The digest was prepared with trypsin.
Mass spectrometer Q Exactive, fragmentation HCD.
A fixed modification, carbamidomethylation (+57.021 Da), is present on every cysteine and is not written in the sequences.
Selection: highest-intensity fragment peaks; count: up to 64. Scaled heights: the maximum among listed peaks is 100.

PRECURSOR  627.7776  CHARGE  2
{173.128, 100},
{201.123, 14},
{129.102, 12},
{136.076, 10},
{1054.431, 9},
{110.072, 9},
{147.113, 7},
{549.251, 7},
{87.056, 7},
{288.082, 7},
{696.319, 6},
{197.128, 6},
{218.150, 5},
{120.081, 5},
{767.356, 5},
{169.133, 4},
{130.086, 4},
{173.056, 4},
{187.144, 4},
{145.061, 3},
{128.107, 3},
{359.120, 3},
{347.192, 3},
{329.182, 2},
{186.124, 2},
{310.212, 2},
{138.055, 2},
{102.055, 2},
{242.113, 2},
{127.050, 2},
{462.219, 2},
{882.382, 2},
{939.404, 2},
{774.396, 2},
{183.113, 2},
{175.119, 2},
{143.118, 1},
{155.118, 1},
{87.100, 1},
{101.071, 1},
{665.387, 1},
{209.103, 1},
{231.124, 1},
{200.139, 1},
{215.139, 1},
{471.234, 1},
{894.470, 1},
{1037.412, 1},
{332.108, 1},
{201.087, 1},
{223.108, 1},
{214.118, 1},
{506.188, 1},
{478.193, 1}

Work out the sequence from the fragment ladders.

For the precursor at m/z 627.7776 in charge state 2+, the neutral mass is 1253.541 Da.

Reading from the C-terminal end, the y series starts at water plus a proton (19.018):
y1 147.113: +128.095 = K
y2 218.150: +71.037 = A
y3 347.192: +129.042 = E
y4 462.219: +115.027 = D
y5 549.251: +87.032 = S
y6 696.319: +147.068 = F
y7 767.356: +71.037 = A
y8 882.382: +115.026 = D
y9 939.404: +57.022 = G
y10 1054.431: +115.027 = maybe D
Remaining mass between the last y ion and MH+: 200.12 = tentatively L/I + S, or T + V, order unknown

b ladder, read from the N-terminal end, beginning with a proton (1.007):
b2 201.123: +200.116 = tentatively L/I + S, or T + V, order unknown
b ion 1037.412: +836.289 = an open gap
What remains between the final b ion and the whole peptide (MH+, less water)? 199.13 = tentatively A + K, order unknown

Combined: [200.116 Da][115.027 Da]GDAFSDEAK. These steps give only the mass of each gap.

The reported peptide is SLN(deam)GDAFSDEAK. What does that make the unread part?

200.116 = SL (calculated 200.116)
115.027 = N(deam) (calculated 115.027)
Peptide mass: 1253.541 Da (calculated).

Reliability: 0.99
Labelled peaks:
* 173.13 = a2+
* 201.12 = b2+
* 129.10 = y1-H2O+
* 1054.43 = y10+
* 147.11 = y1+
* 549.25 = y5+
* 288.08 = int(N(deam)GD)
* 696.32 = y6+
* 218.15 = y2+
* 120.08 = F immonium
* 767.36 = y7+
* 130.09 = y1-NH3+
* 173.06 = int(N(deam)G)
* 145.06 = int(N(deam)G-CO)
* 359.12 = int(N(deam)GDA)
* 347.19 = y3+
* 329.18 = y3-H2O+
* 102.06 = E immonium
* 462.22 = y4+
* 882.38 = y8+
* 939.40 = y9+
* 183.11 = b2-H2O+
* 200.14 = y2-H2O+
* 1037.41 = b10+
* 332.11 = int(SDE)
* 201.09 = int(EA)